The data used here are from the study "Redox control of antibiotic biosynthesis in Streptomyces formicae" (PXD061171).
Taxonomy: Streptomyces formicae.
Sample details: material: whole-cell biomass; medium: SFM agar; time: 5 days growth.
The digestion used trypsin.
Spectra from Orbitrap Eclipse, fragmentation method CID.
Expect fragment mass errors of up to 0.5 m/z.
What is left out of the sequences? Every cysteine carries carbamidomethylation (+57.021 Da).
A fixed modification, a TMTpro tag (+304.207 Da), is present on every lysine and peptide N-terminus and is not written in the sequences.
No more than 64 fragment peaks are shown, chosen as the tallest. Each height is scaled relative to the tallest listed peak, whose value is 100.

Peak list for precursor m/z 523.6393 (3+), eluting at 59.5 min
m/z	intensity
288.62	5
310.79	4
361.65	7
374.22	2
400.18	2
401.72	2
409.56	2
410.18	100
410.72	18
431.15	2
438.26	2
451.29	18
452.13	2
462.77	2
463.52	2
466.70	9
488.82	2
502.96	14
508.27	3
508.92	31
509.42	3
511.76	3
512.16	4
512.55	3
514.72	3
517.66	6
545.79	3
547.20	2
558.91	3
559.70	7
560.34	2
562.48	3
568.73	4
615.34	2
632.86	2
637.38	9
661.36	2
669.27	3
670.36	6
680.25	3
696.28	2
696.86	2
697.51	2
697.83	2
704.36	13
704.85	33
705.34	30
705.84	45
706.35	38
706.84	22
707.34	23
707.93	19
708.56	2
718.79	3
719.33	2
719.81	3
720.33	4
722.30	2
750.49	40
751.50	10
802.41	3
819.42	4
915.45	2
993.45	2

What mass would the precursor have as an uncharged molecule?
With 1.00728 as the proton mass, (m/z − 1.00728) × 3 = 1567.896 Da.

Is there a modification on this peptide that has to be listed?
No modifications to list.

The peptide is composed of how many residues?
8 residues.

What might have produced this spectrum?
RDAGDLWK (99%)

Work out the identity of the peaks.
* 288.62 = b2^2
* 410.18 = b5^2
* 451.29 = y1
* 452.13 = y1+i
* 466.70 = b6^2
* 559.70 = b7^2
* 637.38 = y2
* 704.36 = b4
* 750.49 = y3
* 751.50 = y3+i
* 802.41 = b5-NH3
* 819.42 = b5

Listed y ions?
y1, y2 and y3.

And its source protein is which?
Peptidase S8/S53 domain-containing protein (KY5_5080, A0A291QEW0), residues 174 to 181.